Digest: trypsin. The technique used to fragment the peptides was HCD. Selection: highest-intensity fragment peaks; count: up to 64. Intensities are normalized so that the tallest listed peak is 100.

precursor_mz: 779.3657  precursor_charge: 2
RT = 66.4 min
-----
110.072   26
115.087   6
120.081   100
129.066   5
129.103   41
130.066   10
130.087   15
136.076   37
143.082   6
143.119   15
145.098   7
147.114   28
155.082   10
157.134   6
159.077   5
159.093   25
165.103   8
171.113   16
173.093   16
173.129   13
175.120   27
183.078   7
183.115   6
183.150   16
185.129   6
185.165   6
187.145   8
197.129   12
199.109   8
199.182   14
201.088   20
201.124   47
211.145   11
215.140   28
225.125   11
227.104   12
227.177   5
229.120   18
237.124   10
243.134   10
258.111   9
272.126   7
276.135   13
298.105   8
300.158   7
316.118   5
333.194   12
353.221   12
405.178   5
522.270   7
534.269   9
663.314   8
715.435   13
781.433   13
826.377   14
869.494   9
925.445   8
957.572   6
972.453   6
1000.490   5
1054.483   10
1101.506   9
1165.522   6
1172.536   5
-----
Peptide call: DIFQEVYESNWK
Reliability: very high, 99%
PTMs: none
Elemental formula: C72H100N16O23
Error: +1.4 ppm
Share of listed intensity explained: 44%
Measured neutral mass: 1556.717 Da
Order not fixed by the main ion series: D1-I2, F3-Q4, S9-N10
Fragment annotation: 120.081 -> immonium F, 129.103 -> y1-H2O, 130.087 -> y1-NH3, 136.076 -> immonium Y, 147.114 -> y1, 159.093 -> immonium W, 201.124 -> a2, 229.120 -> b2, 333.194 -> y2, 405.178 -> y6-NH3++, 534.269 -> y4, 663.314 -> y5, 826.377 -> y6, 925.445 -> y7, 1054.483 -> y8, 1165.522 -> y9-NH3